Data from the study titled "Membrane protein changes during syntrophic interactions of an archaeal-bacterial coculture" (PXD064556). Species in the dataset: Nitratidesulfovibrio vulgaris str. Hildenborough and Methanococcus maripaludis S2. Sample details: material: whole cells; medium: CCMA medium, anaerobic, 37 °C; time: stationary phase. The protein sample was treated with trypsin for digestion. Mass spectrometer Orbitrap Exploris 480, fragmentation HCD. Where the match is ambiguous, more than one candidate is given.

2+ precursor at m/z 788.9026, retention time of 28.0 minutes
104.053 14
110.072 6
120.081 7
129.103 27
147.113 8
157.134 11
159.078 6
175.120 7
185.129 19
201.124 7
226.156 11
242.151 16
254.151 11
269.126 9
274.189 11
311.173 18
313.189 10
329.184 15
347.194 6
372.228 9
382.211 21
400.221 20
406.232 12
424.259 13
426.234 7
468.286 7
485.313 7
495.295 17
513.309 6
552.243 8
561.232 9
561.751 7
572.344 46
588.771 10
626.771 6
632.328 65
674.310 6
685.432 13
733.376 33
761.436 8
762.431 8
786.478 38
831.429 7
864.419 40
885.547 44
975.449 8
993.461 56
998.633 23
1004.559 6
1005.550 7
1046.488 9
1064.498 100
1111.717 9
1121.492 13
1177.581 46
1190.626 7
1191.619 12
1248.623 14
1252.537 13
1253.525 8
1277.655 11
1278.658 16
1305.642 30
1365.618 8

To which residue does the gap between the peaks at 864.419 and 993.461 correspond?
The step is 129.042; glutamate (E) has residue mass 129.043 and matches it.

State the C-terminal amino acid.
K, lysine.

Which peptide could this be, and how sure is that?
ASIGALAEMTPESATK (confidence 0.99)

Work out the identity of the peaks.
ion	m/z
y10	1064.498
y6	632.328
y9	993.461
y11	1177.581
y8	864.419
y7	733.376
y13	1305.642
y1-H2O	129.103
b5-H2O	382.211
b5	400.221
int AL	185.129
b4-H2O	311.173
b6-H2O	495.295
int IGA	242.151
b4	329.184
imm(M)	104.053
y12	1248.623
y4	406.232
int AL-CO	157.134
b3-H2O	254.151
int GALA	313.189
y10-H2O	1046.488
a5	372.228
y9-H2O	975.449
y1	147.113
int SI	201.124
a6	485.313
b6	513.309
b2	159.078